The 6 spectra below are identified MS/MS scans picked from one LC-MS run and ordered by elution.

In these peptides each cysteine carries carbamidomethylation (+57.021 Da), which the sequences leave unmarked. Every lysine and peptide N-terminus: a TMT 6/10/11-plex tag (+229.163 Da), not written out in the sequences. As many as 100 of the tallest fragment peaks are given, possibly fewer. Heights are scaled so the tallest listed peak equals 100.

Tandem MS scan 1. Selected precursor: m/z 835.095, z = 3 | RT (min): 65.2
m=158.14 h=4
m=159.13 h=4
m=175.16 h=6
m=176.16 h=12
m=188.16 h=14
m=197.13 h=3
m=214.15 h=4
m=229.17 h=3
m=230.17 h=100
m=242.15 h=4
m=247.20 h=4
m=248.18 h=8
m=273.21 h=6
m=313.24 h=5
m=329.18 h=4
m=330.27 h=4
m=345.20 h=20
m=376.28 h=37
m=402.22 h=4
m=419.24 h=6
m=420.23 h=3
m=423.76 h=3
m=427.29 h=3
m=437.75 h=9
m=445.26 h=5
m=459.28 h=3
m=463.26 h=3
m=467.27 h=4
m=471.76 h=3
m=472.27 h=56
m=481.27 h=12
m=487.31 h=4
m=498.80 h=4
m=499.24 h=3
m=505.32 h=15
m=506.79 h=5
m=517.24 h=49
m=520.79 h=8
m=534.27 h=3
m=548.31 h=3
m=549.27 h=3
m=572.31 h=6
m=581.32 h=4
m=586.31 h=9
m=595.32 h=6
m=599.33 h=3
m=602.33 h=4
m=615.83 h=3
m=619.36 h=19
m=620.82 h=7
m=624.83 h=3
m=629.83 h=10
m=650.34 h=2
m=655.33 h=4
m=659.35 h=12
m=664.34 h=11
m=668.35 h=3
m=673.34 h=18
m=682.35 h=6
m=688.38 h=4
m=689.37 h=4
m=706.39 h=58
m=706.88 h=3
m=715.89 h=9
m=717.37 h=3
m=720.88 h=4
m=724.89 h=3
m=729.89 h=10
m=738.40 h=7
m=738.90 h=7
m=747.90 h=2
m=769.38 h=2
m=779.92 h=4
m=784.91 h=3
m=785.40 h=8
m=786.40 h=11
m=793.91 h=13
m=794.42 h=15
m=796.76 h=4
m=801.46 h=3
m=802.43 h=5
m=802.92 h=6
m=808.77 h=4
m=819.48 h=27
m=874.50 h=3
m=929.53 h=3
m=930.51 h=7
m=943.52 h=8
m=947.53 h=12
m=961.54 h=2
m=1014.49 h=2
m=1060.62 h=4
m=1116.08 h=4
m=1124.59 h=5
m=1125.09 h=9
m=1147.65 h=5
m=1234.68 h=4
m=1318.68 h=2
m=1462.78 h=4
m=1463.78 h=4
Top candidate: DGDKS(ph)PMSSLQISNEK (confidence 0.99)
Modified residues: phosphorylation on S5; Theoretical neutral mass: 2502.2646 Da; Intensity explained: 65%
Peak annotations: 214.15 int. LQ-28 | 230.17 intact tag | 242.15 int. LQ | 329.18 int. SLQ | 345.20 b1 | 376.28 y1 | 402.22 b2 | 437.75 b4^2 | 472.27 b5-98^2 | 487.31 y2-18 | 499.24 b3-18 | 505.32 y2 | 517.24 b3 | 520.79 b6-98^2 | 586.31 b7-98^2 | 602.33 y3-17 | 619.36 y3 | 629.83 b8-98^2 | 673.34 b9-98^2 | 688.38 y4-18 | 689.37 y4-17 | 706.39 y4 | 729.89 b10-98^2 | 793.91 b11-98^2 | 794.42 b11-98^2 M+1 | 801.46 y5-18 | 802.43 precursor-98^3 | 819.48 y5 | 874.50 b4 | 929.53 y6-18 | 930.51 y6-17 | 943.52 b5-98 | 947.53 y6 | 1060.62 y7 | 1147.65 y8 | 1234.68 y9 | 1462.78 y11 | 1463.78 y11 M+1

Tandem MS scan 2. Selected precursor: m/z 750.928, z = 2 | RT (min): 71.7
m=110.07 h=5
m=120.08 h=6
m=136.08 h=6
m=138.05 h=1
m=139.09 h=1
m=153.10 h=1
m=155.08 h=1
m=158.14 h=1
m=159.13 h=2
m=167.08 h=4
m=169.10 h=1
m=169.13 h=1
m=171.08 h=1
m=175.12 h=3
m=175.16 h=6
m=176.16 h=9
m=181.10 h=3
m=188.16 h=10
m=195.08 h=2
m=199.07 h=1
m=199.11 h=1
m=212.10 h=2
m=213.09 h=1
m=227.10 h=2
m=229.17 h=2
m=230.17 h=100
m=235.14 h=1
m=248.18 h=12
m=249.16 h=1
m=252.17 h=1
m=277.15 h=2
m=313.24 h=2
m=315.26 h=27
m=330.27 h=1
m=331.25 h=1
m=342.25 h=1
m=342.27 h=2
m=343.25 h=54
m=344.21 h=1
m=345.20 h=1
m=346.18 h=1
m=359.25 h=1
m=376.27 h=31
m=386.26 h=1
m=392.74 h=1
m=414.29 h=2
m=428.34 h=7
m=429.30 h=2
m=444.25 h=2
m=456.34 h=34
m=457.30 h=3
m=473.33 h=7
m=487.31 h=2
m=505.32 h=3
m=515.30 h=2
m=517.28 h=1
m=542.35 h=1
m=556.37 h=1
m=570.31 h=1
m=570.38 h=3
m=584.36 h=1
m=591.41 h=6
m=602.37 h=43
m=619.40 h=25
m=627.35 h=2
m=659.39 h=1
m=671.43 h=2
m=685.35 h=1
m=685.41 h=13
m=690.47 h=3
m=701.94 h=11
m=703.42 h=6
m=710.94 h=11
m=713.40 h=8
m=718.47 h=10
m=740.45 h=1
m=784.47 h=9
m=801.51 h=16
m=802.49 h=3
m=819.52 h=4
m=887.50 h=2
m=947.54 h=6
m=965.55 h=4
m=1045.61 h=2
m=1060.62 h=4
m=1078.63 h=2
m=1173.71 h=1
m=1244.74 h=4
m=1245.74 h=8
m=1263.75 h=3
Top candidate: LIYVT(ph)PEK (confidence 0.99)
Modified residues: phosphorylation on T5; Theoretical neutral mass: 1499.8406 Da; Intensity explained: 70%
Peak annotations: 136.08 immonium Y | 199.11 int. PE-28 | 227.10 int. PE | 230.17 intact tag | 249.16 int. IY-28 | 277.15 int. IY | 315.26 a1 | 343.25 b1 | 359.25 y1-17 | 376.27 y1 | 392.74 y5-98^2 | 428.34 a2 | 456.34 b2 | 487.31 y2-18 | 505.32 y2 | 584.36 y3-18 | 591.41 a3 | 602.37 y3 | 619.40 b3 | 685.41 y4-98 | 690.47 a4 | 701.94 precursor-98^2 | 718.47 b4 | 784.47 y5-98 | 801.51 b5-98 | 947.54 y6-98 | 1060.62 y7-98

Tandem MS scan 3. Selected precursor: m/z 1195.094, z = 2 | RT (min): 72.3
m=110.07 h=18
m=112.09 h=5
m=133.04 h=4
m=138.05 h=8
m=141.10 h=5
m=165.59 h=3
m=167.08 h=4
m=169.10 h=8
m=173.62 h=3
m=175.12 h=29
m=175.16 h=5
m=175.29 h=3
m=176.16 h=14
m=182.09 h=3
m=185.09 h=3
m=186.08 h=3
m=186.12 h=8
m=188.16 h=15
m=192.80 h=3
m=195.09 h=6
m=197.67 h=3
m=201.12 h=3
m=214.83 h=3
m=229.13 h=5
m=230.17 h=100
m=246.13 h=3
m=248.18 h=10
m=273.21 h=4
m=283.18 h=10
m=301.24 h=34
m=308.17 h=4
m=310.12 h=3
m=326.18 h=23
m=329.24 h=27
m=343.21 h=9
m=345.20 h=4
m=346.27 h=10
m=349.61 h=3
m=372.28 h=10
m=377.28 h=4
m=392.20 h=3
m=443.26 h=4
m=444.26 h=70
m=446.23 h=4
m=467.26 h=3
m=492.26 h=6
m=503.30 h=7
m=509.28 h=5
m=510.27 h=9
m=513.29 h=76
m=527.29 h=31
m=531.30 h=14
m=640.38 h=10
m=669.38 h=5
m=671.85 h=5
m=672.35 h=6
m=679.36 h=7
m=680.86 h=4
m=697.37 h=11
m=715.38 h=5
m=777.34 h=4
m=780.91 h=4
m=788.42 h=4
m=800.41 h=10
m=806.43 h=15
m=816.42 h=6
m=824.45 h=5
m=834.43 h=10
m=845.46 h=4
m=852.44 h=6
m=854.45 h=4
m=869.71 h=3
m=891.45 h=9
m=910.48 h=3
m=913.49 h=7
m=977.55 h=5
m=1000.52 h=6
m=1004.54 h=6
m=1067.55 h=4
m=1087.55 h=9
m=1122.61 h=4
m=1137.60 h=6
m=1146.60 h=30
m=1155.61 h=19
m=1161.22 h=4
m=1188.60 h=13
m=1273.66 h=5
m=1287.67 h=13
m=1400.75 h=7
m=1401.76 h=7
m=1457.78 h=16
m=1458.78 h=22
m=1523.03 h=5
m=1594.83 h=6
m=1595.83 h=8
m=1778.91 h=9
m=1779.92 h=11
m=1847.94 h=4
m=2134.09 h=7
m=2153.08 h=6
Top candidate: VDS(ph)PSHGLVTSSLCIPSPAR (confidence 0.95)
Modified residues: phosphorylation on S3; Theoretical neutral mass: 2388.1712 Da; Intensity explained: 66%; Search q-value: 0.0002
Peak annotations: 110.07 immonium H | 112.09 immonium R-17 | 133.04 immonium C(cam) | 141.10 int. PA-28 | 167.08 int. PS-18 | 169.10 int. PA | 175.12 y1 | 185.09 int. PS | 195.09 int. HG | 201.12 int. VT | 229.13 y2-17 | 230.17 intact tag | 301.24 a1 | 308.17 int. HGL | 326.18 y3-17 | 329.24 b1 | 343.21 y3 | 444.26 b2 | 492.26 int. PSHGL | 509.28 y5-18 | 510.27 y5-17 | 513.29 b3-98 | 527.29 y5 | 640.38 y6 | 697.37 b5-98 | 777.34 b5-18 | 800.41 y7 | 834.43 b6-98 | 891.45 b7-98 | 913.49 y8 | 1000.52 y9 | 1004.54 b8-98 | 1087.55 y10 | 1188.60 y11 | 1287.67 y12 | 1400.75 y13 | 1401.76 y13 M+1 | 1457.78 y14 | 1458.78 y14 M+1 | 1594.83 y15 | 1595.83 y15 M+1 | 1778.91 y17 | 1779.92 y17 M+1 | 1847.94 y18-98

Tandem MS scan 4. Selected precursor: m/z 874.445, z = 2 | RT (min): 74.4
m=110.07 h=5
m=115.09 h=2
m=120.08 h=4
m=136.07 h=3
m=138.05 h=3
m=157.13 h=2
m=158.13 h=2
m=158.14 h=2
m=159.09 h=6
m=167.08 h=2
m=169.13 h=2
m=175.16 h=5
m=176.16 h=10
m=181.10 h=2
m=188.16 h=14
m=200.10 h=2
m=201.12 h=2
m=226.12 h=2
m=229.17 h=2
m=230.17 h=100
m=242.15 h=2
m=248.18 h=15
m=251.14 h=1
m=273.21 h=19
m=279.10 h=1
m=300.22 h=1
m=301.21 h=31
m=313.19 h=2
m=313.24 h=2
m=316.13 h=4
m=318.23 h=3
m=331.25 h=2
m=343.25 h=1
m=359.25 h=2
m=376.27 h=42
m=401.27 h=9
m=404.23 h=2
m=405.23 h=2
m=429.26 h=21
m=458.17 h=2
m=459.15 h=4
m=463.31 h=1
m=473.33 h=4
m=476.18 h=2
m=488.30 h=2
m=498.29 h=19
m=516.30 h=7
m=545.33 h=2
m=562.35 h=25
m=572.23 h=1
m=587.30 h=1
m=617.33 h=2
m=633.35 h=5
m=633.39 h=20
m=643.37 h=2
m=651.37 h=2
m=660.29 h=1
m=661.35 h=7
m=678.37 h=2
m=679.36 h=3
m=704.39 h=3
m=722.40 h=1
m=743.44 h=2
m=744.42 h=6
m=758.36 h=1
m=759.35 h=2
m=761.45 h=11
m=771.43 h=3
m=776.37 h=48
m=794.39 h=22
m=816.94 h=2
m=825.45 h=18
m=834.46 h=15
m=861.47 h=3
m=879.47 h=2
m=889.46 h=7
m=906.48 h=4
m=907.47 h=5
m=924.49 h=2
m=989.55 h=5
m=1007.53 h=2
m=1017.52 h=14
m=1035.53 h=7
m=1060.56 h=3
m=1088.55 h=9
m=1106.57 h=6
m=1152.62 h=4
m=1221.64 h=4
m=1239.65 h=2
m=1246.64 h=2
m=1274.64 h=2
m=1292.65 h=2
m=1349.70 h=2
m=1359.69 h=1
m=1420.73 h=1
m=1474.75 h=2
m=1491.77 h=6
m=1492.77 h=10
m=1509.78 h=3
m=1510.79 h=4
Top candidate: AQS(ph)YDIQAWK (confidence 0.99)
Modified residues: phosphorylation on S3; Theoretical neutral mass: 1746.8748 Da; Intensity explained: 63%; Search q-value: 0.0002
Peak annotations: 136.07 immonium Y | 159.09 immonium W | 200.10 int. QA | 230.17 intact tag | 242.15 int. IQ | 273.21 a1 | 279.10 int. YD | 301.21 b1 | 313.19 int. IQA | 359.25 y1-17 | 376.27 y1 | 401.27 a2 | 429.26 b2 | 498.29 b3-98 | 545.33 y2-17 | 562.35 y2 | 633.39 y3 | 661.35 b4-98 | 743.44 y4-18 | 744.42 y4-17 | 761.45 y4 | 776.37 b5-98 | 825.45 precursor-98^2 | 889.46 b6-98 | 1017.52 b7-98 | 1088.55 b8-98 | 1152.62 y7 | 1221.64 y8-98 | 1274.64 b9-98 | 1349.70 y9-98

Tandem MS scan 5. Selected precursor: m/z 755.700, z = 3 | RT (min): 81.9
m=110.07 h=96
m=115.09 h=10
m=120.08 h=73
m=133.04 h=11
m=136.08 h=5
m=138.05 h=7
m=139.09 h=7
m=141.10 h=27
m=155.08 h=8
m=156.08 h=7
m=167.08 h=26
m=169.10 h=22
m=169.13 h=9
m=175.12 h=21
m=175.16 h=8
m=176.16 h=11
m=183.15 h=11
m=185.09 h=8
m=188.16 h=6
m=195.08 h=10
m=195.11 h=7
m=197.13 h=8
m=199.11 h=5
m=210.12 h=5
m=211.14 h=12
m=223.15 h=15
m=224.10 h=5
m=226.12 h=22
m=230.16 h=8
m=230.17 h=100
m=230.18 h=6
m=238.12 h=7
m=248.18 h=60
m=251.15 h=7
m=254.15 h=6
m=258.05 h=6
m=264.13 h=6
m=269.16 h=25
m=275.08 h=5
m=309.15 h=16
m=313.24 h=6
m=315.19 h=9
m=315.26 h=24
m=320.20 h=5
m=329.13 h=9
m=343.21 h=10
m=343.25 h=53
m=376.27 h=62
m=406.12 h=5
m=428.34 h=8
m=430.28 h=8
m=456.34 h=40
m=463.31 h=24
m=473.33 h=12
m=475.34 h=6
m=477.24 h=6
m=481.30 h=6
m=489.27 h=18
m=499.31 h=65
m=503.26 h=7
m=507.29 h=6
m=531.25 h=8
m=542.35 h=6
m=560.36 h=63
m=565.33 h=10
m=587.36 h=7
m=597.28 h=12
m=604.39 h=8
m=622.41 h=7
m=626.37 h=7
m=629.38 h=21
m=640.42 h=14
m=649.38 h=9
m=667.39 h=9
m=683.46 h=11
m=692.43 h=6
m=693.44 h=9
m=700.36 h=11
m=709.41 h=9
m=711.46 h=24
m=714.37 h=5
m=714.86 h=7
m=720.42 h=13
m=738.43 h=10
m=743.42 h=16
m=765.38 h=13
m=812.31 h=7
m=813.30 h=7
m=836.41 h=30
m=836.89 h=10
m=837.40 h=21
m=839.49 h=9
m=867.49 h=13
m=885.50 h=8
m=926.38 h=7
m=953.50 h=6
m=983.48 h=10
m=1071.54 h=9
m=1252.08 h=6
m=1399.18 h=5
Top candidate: LSS(ph)PAAFLPACNS(ph)PSK (confidence 0.98)
Modified residues: phosphorylation on S3 and phosphorylation on S13; Theoretical neutral mass: 2264.0719 Da; Intensity explained: 42%; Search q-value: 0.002
Peak annotations: 120.08 immonium F | 133.04 immonium C(cam) | 223.15 y2-18^2 | 230.17 intact tag | 315.19 y4-98^2 | 315.26 a1 | 329.13 int. PAC | 343.25 b1 | 376.27 y1 | 430.28 b2 | 463.31 y2 | 499.31 b3-98 | 542.35 y3-18 | 560.36 y3 | 597.28 b3 | 629.38 y4-98 | 667.39 b5-98 | 738.43 b6-98 | 743.42 y5-98 | 765.38 b5 | 836.41 b6 | 885.50 b7-98 | 983.48 b7 | 1071.54 y8-98

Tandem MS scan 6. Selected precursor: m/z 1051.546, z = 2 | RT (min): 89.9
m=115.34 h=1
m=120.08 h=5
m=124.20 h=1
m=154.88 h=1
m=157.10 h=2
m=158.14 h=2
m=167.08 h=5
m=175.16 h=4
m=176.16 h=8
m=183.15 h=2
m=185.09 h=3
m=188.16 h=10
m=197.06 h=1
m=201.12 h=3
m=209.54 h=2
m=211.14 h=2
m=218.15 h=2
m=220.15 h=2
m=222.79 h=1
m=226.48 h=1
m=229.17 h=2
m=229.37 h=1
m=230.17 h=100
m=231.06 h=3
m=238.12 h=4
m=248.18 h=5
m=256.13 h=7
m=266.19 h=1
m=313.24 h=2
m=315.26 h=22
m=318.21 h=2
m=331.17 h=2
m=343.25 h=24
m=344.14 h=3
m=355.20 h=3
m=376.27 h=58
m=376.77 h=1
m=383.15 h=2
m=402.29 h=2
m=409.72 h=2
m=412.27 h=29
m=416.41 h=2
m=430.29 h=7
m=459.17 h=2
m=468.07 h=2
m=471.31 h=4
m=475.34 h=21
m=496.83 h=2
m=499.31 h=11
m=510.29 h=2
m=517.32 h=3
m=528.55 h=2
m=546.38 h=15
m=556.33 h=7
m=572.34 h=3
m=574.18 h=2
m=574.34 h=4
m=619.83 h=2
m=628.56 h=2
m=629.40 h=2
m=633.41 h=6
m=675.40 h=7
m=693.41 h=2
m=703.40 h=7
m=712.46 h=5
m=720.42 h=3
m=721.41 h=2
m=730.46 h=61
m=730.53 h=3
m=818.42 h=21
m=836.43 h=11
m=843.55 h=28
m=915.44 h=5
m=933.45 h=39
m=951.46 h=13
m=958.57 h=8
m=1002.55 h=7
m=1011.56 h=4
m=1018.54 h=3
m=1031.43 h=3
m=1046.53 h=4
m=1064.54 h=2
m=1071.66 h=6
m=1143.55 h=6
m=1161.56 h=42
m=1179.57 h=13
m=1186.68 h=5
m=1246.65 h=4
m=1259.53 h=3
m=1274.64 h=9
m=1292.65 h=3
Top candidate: LSS(ph)GFDDIDLPSAVK (confidence 0.90); alternatively LS(ph)SGFDDIDLPSAVK (confidence 0.10)
The peaks do not settle the modification site.
Modified residues: phosphorylation on S3; Theoretical neutral mass: 2101.0750 Da; Intensity explained: 77%
Peak annotations (first sequence): 120.08 immonium F | 157.10 int. PS-28 | 167.08 int. PS-18 | 183.15 int. LP-28 | 185.09 int. PS | 211.14 int. LP | 230.17 intact tag | 231.06 int. DD | 238.12 int. PSA-18 | 256.13 int. PSA | 315.26 a1 | 343.25 b1 | 344.14 int. DDI | 355.20 int. PSAV | 376.27 y1 | 402.29 a2 | 412.27 b2-18 | 430.29 b2 | 459.17 int. DDID | 475.34 y2 | 499.31 b3-98 | 546.38 y3 | 556.33 b4-98 | 633.41 y4 | 703.40 b5-98 | 712.46 y5-18 | 730.46 y5 | 818.42 b6-98 | 843.55 y6 | 933.45 b7-98 | 958.57 y7 | 1002.55 precursor-98^2 | 1031.43 b7 | 1046.53 b8-98 | 1071.66 y8 | 1161.56 b9-98 | 1186.68 y9 | 1259.53 b9 | 1274.64 b10-98

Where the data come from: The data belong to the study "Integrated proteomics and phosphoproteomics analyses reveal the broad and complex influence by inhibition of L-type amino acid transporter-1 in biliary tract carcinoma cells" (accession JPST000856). This sample is of Homo sapiens origin. Sample details: strain: KKU-213; material: biliary tract cancer cells; extract: IMAC phosphopeptide enrichment. enzyme=trypsin. Acquisition was done on Q Exactive.